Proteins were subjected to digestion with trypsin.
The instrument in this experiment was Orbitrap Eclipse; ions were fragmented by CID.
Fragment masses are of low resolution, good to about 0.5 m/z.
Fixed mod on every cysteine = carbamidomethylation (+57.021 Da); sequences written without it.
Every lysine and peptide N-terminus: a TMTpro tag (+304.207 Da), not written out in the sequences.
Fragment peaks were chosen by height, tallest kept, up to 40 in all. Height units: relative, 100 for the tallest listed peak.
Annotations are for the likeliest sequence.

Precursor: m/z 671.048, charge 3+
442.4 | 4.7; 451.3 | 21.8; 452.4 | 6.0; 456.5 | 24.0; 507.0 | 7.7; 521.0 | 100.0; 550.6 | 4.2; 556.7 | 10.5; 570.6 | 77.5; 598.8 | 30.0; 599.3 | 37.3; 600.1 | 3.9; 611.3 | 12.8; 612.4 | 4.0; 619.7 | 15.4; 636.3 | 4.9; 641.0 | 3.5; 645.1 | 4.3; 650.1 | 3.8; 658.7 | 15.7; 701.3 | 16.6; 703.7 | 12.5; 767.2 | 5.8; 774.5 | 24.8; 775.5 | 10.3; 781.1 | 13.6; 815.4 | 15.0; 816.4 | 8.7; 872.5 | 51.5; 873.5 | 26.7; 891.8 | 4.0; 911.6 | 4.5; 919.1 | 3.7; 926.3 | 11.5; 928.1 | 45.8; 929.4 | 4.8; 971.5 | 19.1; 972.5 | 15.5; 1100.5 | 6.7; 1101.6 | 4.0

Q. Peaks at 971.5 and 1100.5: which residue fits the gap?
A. The observed gap, 129.0, agrees with the residue mass of glutamate (E), 129.0.

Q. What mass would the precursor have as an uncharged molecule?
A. A neutral mass of 2010.122 Da follows from (m/z − 1.00728) × 3.

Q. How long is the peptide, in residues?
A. The peptide has 13 residues.

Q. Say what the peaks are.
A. 451.3 y1, 452.4 y1 13C, 456.5 b6++, 521.0 b7++, 570.6 b8++, 599.3 b9++, 611.3 y2, 612.4 y2 13C, 619.7 y8++, 701.3 b11++, 774.5 b5, 775.5 b5 13C, 781.1 b12++, 815.4 y4, 816.4 y4 13C, 872.5 y5, 873.5 y5 13C, 911.6 b6, 971.5 y6, 1100.5 y7, 1101.6 y7 13C

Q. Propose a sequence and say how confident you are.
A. TALLAHEVGFGCK
Chance of being right: 0.99

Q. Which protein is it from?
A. Parkinson disease protein 7 homolog (Park7, Q99LX0), residues 110 to 122.